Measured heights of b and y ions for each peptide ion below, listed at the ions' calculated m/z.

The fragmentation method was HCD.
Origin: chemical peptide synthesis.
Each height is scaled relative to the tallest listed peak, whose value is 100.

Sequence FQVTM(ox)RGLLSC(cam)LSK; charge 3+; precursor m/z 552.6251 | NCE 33
147.113	18	y(1)
234.145	34	y(2)
276.134	63	b(2)
347.229	7	y(3)
375.203	3	b(3)
507.260	6	y(4)
517.295	3	y(9)^2
575.308	2	b(10)^2
590.812	6	y(10)^2
594.292	17	y(5)
641.336	40	y(11)^2
690.871	100	y(12)^2
707.376	10	y(6)
754.900	18	y(13)^2
877.481	4	y(8)
949.492	1	b(8)
1149.609	1	b(10)

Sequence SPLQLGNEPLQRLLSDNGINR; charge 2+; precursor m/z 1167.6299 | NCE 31
175.119	14	y(1)
426.235	7	b(4)
459.267	14	y(4)
573.310	100	y(5)
748.421	21	y(13)^2
839.426	7	b(8)
1075.587	7	y(19)^2
1761.949	7	b(16)

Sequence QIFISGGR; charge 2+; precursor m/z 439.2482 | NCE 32
175.119	6	y(1)
242.150	6	b(2)
289.162	11	y(3)
376.194	73	y(4)
389.218	2	b(3)
489.278	38	y(5)
636.346	100	y(6)
749.430	5	y(7)

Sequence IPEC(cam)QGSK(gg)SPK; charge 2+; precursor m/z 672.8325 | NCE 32
147.113	2	y(1)
211.144	4	b(2)
244.166	12	y(2)
331.198	7	y(3)
340.187	3	b(3)
503.243	5	y(8)^2
567.764	2	y(9)^2
573.336	2	y(4)
616.290	100	y(10)^2
628.276	2	b(5)
660.367	3	y(5)
717.389	14	y(6)
845.448	9	y(7)
1005.478	21	y(8)
1101.499	4	b(9)
1134.521	18	y(9)
1231.574	8	y(10)

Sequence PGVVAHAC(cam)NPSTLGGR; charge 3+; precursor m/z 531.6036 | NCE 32
155.081	47	b(2)
175.119	17	y(1)
232.140	4	y(2)
254.150	27	b(3)
281.161	38	b(6)^2
289.162	36	y(3)
295.666	7	y(6)^2
316.679	14	b(7)^2
344.193	36	y(7)^2
353.218	9	b(4)
396.695	14	b(8)^2
401.214	3	y(8)^2
402.246	30	y(4)
424.255	16	b(5)
453.716	35	b(9)^2
502.243	7	b(10)^2
503.294	65	y(5)
545.759	4	b(11)^2
561.314	17	b(6)
585.278	30	y(11)^2
590.326	45	y(6)
620.796	23	y(12)^2
632.352	10	b(7)
652.824	3	b(13)^2
670.330	30	y(13)^2
687.378	100	y(7)
709.846	2	b(15)^2
719.865	18	y(14)^2
748.375	68	y(15)^2
792.382	8	b(8)
801.421	25	y(8)
906.425	29	b(9)
961.452	28	y(9)
1032.489	26	y(10)
1169.548	6	y(11)
1240.585	5	y(12)

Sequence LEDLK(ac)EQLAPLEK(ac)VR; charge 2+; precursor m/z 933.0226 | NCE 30
175.119	8	y(1)
243.134	5	b(2)
274.187	5	y(2)
358.161	27	b(3)
444.293	8	y(3)
471.245	7	b(4)
573.336	6	y(4)
641.350	11	b(5)
686.420	2	y(5)
697.904	2	y(11)^2
770.393	7	b(6)
783.472	100	y(6)
854.509	68	y(7)
898.452	9	b(7)
967.594	32	y(8)
1011.536	6	b(8)
1082.573	4	b(9)
1095.652	29	y(9)
1224.695	41	y(10)
1394.800	12	y(11)
1622.911	1	y(13)

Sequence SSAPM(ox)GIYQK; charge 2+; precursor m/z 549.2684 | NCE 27
147.113	4	y(1)
175.071	5	b(2)
246.108	2	b(3)
275.171	2	y(2)
426.718	100	y(7)^2
438.235	5	y(3)
462.236	29	y(8)^2
608.340	6	y(5)
660.302	1	b(7)
755.376	4	y(6)
852.428	40	y(7)
923.466	6	y(8)

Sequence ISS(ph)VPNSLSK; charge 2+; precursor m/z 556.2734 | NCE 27
147.113	5	y(1)
201.123	18	b(2)
234.145	5	y(2)
323.182	28	y(6)^2
347.229	2	y(3)
368.122	5	b(3)
434.261	2	y(4)
499.731	3	y(9)^2
548.304	5	y(5)
645.357	100	y(6)
744.425	8	y(7)
911.423	17	y(8)
998.455	15	y(9)

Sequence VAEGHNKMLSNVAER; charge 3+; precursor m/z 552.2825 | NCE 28
171.113	42	b(2)
175.119	16	y(1)
304.162	5	y(2)
368.690	5	b(7)^2
375.199	53	y(3)
434.211	16	b(8)^2
474.267	32	y(4)
490.753	16	b(9)^2
534.269	11	b(10)^2
581.306	16	y(10)^2
588.310	37	y(5)
591.290	11	b(11)^2
640.824	5	b(12)^2
649.835	21	y(11)^2
675.342	95	y(6)
676.343	26	b(13)^2
678.346	53	y(12)^2
736.374	11	b(7)
742.867	100	y(13)^2
778.386	100	y(14)^2
788.426	42	y(7)
867.414	11	b(8)
919.467	16	y(8)
1161.604	5	y(10)